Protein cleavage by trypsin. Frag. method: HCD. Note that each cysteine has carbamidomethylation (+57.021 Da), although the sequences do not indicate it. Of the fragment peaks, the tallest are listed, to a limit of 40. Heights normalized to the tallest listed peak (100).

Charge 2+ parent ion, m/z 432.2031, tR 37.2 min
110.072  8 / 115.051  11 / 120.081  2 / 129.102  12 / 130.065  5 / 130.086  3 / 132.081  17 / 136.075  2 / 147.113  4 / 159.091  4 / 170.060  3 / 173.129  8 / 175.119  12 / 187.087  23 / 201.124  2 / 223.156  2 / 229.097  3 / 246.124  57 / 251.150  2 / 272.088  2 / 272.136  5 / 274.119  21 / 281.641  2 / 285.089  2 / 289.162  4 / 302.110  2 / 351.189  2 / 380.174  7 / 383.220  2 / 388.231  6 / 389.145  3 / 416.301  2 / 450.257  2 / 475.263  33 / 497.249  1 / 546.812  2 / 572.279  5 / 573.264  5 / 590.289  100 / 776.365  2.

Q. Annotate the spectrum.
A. 159.09 = immonium W | 175.12 = y1 | 246.12 = a2 | 272.14 = y2-NH3 | 274.12 = b2 | 289.16 = y2 | 380.17 = y6-NH3²⁺ | 388.23 = y3 | 389.15 = b3 | 475.26 = y4 | 572.28 = y5-H2O | 573.26 = y5-NH3 | 590.29 = y5 | 776.37 = y6

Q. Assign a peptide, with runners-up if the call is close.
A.
#1 SWDSVNR (very high)

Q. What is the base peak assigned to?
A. That's y5 at m/z 590.289, in other words the last 5 residues (DSVNR), charge 1+.

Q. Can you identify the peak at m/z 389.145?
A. The peak at m/z 389.145 is b3: the first 3 residues (SWD), charge 1+.

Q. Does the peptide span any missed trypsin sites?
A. Zero.